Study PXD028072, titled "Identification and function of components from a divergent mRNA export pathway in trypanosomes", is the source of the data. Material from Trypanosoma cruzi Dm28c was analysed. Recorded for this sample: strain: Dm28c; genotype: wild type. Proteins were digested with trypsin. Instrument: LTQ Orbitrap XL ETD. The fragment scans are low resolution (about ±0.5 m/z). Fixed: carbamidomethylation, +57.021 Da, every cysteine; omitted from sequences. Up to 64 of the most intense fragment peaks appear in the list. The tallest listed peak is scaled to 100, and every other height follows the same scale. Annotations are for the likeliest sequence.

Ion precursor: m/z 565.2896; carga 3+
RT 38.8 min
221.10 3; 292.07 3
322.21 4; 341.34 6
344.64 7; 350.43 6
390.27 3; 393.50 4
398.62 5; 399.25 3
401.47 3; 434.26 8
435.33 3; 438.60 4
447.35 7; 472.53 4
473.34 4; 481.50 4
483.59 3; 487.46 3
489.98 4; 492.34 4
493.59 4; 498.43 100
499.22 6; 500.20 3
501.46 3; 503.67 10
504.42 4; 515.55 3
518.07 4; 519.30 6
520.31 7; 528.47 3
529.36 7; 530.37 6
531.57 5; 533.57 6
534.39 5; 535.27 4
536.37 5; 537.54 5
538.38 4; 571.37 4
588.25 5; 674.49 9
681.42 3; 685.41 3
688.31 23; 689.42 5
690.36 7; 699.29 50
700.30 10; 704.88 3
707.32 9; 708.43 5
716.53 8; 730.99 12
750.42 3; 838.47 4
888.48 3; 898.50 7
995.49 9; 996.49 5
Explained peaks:
- y6, 688.31
- y8, 898.50
- y9, 995.49
- y9^2+, 498.43
- b5, 571.37
- b6, 699.29
- b9^2+, 503.67
- y6 isotope, 689.42
- b6 isotope, 700.30
- y9 isotope, 996.49
Best hit: NHVGYQPPLPESEVK - probable, 90%
Modifications: none
Precursor mass error: -0.1 ppm
Bond coverage: 4 of 14
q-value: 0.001
Precursor neutral mass: 1692.847 Da
Order not shown by the fragments: N1-Y5, P8-L9, P10-K15